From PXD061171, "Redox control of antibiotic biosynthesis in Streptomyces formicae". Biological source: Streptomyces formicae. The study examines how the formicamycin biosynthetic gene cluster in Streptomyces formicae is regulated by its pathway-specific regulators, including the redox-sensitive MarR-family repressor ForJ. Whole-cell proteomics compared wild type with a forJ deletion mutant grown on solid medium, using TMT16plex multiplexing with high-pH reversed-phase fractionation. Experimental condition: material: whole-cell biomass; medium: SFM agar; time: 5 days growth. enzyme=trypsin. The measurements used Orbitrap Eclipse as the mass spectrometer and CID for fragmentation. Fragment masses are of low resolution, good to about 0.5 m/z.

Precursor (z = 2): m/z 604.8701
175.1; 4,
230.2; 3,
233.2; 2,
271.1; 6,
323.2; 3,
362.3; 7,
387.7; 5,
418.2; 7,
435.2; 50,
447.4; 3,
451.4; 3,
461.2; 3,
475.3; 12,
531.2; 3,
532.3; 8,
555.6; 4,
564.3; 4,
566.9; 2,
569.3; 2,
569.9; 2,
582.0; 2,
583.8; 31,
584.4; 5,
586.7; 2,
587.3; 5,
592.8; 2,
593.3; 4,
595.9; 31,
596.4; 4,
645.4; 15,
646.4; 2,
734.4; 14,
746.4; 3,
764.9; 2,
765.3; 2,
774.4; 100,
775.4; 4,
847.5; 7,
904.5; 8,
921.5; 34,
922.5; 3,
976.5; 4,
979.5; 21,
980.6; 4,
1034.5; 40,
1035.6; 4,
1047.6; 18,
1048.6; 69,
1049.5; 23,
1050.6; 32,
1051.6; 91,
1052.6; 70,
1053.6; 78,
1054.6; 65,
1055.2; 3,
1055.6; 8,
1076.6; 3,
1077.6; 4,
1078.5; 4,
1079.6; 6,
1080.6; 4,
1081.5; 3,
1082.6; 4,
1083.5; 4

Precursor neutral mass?
Applying (m/z − 1.00728) × 2 yields 1207.726 Da.

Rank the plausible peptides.
1. (tmtpro)-GLGLEFLR (prob. 99%)

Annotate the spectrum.
774.4 (b5); 435.2 (y3); 1034.5 (b7); 921.5 (b6); 595.9 (precursor-H2O++); 645.4 (b4); 734.4 (y6); 475.3 (b2); 532.3 (b3); 847.5 (y7); 362.3 (b1); 418.2 (y3-NH3); 271.1 (y2-NH3); 1035.6 (b7 M+1); 775.4 (b5 M+1); 175.1 (y1); 564.3 (y4); 922.5 (b6 M+1); 447.4 (a2); 646.4 (b4 M+1)

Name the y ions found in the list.
y1, y3, y4, y6 and y7.

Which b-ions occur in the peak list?
b1, b2, b3, b4, b5, b6 and b7.